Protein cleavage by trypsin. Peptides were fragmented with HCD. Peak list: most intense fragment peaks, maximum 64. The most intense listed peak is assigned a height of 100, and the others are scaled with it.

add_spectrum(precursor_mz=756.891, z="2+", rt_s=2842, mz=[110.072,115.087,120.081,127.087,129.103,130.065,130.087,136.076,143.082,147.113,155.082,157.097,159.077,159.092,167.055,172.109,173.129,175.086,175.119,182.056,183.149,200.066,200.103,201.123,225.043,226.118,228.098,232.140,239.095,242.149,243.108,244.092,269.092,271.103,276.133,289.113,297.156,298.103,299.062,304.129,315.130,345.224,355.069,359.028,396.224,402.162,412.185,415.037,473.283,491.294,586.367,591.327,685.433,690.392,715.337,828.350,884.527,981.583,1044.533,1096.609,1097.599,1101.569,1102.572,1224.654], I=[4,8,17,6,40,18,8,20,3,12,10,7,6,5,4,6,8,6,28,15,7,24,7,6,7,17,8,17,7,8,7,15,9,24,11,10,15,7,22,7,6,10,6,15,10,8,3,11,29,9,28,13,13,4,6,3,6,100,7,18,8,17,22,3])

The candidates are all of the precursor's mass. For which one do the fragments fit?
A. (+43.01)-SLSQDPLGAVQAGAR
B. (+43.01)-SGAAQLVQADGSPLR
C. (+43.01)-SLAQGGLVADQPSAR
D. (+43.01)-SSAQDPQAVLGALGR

D, which is (+43.01)-SSAQDPQAVLGALGR. For the b and y ions, the match counts are 1 for A, 1 for B, 1 for C and 13 for D.

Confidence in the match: confident, 99%
Assigned peaks:
y1 175.119
y2 232.140
y3 345.224
y5 473.283
y6 586.367
y7 685.433
y9 884.527
y10 981.583
y10++ 491.294
y11 1096.609
y12 1224.654
b3 289.113
b8 828.350
b2-H2O 200.066
b3-H2O 271.103
int LGA 242.149
int PQA 297.156
int AQD 315.130
int PQAV 396.224
int SAQD 402.162
int AQDP 412.185